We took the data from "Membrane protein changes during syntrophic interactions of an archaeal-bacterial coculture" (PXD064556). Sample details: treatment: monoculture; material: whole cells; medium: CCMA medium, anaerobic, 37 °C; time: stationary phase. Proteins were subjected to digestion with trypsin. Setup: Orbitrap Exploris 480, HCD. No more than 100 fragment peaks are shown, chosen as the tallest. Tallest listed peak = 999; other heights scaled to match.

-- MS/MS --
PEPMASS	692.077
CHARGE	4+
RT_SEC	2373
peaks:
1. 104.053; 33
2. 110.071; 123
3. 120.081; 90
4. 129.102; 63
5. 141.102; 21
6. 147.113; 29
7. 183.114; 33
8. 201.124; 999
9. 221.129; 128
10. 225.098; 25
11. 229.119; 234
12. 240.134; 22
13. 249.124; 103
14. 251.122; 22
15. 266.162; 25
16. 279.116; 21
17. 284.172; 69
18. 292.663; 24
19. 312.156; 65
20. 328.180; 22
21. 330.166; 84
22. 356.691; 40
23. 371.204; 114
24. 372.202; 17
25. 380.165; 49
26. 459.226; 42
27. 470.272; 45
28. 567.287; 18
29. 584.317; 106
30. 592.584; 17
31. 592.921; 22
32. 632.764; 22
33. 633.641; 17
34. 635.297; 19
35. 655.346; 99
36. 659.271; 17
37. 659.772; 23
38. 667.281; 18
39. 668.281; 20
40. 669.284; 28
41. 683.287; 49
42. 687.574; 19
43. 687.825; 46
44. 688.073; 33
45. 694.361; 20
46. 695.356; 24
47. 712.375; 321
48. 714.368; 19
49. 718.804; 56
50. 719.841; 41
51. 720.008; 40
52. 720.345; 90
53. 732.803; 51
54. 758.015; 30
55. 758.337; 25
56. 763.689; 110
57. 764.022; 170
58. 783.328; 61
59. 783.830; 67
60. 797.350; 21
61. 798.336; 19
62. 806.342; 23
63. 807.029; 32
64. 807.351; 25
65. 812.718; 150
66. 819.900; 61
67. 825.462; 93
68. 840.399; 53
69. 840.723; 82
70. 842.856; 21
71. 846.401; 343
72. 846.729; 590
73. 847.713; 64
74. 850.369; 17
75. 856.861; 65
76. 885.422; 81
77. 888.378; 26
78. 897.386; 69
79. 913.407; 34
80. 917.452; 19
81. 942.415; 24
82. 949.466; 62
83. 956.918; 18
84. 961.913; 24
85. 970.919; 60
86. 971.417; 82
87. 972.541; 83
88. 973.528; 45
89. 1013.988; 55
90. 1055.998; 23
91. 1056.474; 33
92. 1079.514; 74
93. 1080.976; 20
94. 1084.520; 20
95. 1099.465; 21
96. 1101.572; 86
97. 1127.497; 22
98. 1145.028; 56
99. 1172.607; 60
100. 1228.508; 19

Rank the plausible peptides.
DLTFMMEKMAEEHAEFLGANVSHK
Estimated confidence: near certain, 99%

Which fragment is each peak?
201.124	a2
846.729	y22³⁺ 13C
846.401	y22³⁺
712.375	y7
229.119	b2
764.022	y20³⁺ 13C
812.718	y21³⁺
221.129	int TF-CO
110.071	immonium H
371.204	y3
763.689	y20³⁺
584.317	y5
249.124	int TF
655.346	y6
825.462	y8
720.345	y19³⁺ 13C
120.081	immonium F
1101.572	y10
330.166	b3
971.417	b16²⁺ 13C
885.422	y16²⁺
1079.514	y19²⁺
897.386	b15²⁺
284.172	y2
312.156	b3-H2O
129.102	y1-H2O
949.466	y17²⁺
819.900	y15²⁺
970.919	b16²⁺
1172.607	y11
1145.028	y20²⁺
1013.988	y18²⁺
380.165	int TFM
687.825	precursor-NH3⁴⁺
470.272	y4
459.226	b4-H2O
720.008	y19³⁺
356.691	y7²⁺
104.053	immonium M
688.073	precursor-NH3⁴⁺ 13C
147.113	y1
888.378	b15-H2O²⁺
225.098	int SH
266.162	y2-H2O
961.913	b16-H2O²⁺
292.663	y5²⁺
695.356	y7-NH3
328.180	y6²⁺
251.122	int FM-CO
1127.497	b9
279.116	int FM
797.350	b13²⁺
694.361	y7-H2O
687.574	precursor-H2O⁴⁺
567.287	y5-NH3

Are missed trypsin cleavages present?
1 missed: after K8.

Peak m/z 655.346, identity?
The ion at m/z 655.346 is y6, corresponding to the last 6 residues (ANVSHK), charge 1+.

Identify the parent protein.
6,7-dimethyl-8-ribityllumazine synthase (ribH, P61730, Methanococcus maripaludis), residues 14 to 37.